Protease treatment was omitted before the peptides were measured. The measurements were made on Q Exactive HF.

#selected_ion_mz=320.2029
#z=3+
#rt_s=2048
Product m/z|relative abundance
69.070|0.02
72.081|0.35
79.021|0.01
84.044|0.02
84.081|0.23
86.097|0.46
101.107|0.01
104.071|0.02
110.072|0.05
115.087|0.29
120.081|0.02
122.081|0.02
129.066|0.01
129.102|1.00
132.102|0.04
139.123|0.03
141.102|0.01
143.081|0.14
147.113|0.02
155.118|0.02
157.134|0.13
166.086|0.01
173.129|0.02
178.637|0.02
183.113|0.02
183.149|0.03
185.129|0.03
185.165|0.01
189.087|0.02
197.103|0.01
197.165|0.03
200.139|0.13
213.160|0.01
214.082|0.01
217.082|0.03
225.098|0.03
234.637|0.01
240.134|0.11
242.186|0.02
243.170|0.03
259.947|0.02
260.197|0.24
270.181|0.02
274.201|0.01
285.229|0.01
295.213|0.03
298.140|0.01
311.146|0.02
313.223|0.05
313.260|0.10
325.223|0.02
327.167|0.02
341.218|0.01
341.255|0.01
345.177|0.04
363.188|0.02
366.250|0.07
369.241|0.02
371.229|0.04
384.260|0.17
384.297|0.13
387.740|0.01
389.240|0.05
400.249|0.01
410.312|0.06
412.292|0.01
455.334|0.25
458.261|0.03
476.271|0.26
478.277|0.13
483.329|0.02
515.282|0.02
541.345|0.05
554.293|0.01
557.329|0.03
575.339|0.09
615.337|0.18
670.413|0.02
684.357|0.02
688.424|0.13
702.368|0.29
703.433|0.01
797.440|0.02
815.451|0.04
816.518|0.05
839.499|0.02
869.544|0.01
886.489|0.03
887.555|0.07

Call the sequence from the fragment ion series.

In neutral form, the 3+ precursor at m/z 320.2029 has a mass of 957.587 Da.

y ladder from the C-terminus, baseline water + proton = 19.018:
y1 132.102: +113.084 = L/I
y2 260.197: +128.095 = K
y3 389.240: +129.043 = E
y4 476.271: +87.031 = S
y5 575.339: +99.068 = V
y6 688.424: +113.085 = L/I
y7 816.518: +128.094 = K
y8 887.555: +71.037 = A
From the last y ion to the intact peptide (MH+): 71.04 = A

b series, reading in from the N-terminus, initial value a proton (1.007):
b2 143.081: +142.074 = a gap consistent with A + A
b4 384.260: +241.179 = a gap that could be K + L/I
b5 483.329: +99.069 = V

Peptide: AAKLVSEKL | calculated mass: 957.586 Da. The masses do not tell L from I, so that choice is not read from the ladders.

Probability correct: 99%
Peak labels:
m/z 132.102: y1
m/z 260.197: y2
m/z 389.240: y3
m/z 476.271: y4
m/z 575.339: y5
m/z 688.424: y6
m/z 816.518: y7
m/z 887.555: y8
m/z 143.081: b2
m/z 384.260: b4
m/z 483.329: b5
m/z 242.186: y2-18
m/z 243.170: y2-17
m/z 371.229: y3-18
m/z 458.261: y4-18
m/z 557.329: y5-18
m/z 670.413: y6-18
m/z 400.249: y7-17^2+
m/z 869.544: y8-18
m/z 366.250: b4-18
m/z 115.087: a2
m/z 455.334: a5
m/z 313.223: int(AKL)
m/z 327.167: int(SEK-18)
m/z 341.255: int(KLV)
m/z 345.177: int(SEK)
m/z 412.292: int(AKLV)
m/z 72.081: V immonium
m/z 84.044: E-18 immonium
m/z 84.081: K-17 immonium
m/z 86.097: L/I immonium
m/z 101.107: K immonium